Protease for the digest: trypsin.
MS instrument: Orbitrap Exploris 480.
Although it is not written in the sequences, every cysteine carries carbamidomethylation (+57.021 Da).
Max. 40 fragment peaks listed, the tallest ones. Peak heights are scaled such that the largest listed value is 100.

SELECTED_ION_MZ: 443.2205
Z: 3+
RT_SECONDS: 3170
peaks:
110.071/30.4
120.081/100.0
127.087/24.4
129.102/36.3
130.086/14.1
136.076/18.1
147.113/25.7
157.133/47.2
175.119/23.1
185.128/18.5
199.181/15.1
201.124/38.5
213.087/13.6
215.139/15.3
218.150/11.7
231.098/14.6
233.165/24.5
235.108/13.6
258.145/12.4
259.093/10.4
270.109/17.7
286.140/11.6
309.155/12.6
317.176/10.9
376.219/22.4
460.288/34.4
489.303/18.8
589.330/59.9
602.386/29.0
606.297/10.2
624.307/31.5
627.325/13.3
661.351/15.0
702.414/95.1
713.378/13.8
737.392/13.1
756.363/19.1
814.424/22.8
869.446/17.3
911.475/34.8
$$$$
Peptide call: GPDFPTAGHIMGK (0.90)
PTMs: none | Molecular formula: C59H90N16O17S | Share of listed intensity explained: 32% | Cleavages seen: 5 of 12 | Measured neutral mass: 1326.640 Da
Fragment matches:
147.11 y1
713.38 y7
814.42 y8
911.48 y9
270.11 b3
129.10 y1-H2O
130.09 y1-NH3
127.09 a2
110.07 Imm-H
120.08 Imm-F